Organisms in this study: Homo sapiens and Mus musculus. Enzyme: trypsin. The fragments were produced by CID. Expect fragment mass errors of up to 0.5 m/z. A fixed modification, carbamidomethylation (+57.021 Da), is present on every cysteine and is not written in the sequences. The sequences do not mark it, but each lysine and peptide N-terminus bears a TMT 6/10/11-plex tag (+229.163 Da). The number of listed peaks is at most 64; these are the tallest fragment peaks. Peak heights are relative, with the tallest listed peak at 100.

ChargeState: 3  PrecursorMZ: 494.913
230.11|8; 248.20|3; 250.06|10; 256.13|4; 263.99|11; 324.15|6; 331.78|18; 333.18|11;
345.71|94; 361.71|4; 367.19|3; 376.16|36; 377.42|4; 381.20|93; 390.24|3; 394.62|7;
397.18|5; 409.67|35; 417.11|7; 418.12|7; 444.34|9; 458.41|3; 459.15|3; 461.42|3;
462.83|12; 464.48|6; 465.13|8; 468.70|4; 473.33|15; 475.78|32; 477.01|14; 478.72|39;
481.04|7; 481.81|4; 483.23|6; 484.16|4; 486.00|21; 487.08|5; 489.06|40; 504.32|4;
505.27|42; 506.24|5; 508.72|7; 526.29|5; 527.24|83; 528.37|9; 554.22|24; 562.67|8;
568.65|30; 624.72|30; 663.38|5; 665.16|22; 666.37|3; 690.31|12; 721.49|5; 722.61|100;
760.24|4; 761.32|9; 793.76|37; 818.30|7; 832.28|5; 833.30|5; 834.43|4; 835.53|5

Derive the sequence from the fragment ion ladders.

Precursor at m/z 494.913 and 3+, hence neutral mass 1481.717 Da.

y-ion series, C-terminus onward, starting at 19.018 (water plus a proton):
y1 376.16: +357.14 = K(+229.16)
y2 505.27: +129.11 = E
y3 665.16: +159.89 = C(+57.02)
How far from the last y ion to MH+? 817.56 = a gap, not read here

Start at 1.007 (a proton) and follow the b series from the N-terminus:
b1 390.24: +389.23 = C(+57.02) with the terminal +229.16
b2 527.24: +137.00 = H
b3 690.31: +163.07 = Y
b4 761.32: +71.01 = A
b5 818.30: +56.98 = G
Step from the last b ion to MH+ less water: 646.41 = a gap, not read here

CHYAGCEK is the matched peptide, and its calculated mass is 1481.716 Da.

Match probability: 99%
Peak labels: b3(2+) 345.71; b4(2+) 381.20; b2 527.24; y2 505.27; p-H2O(3+) 489.06; y6(2+) 478.72; y1 376.16; b5(2+) 409.67; b7(2+) 554.22; y3 665.16; b3 690.31; y3(2+) 333.18; b2(2+) 263.99; b2 13C 528.37; b4 761.32; b5 818.30; y2 13C 506.24; y5(2+) 397.18; y4(2+) 361.71; b1 390.24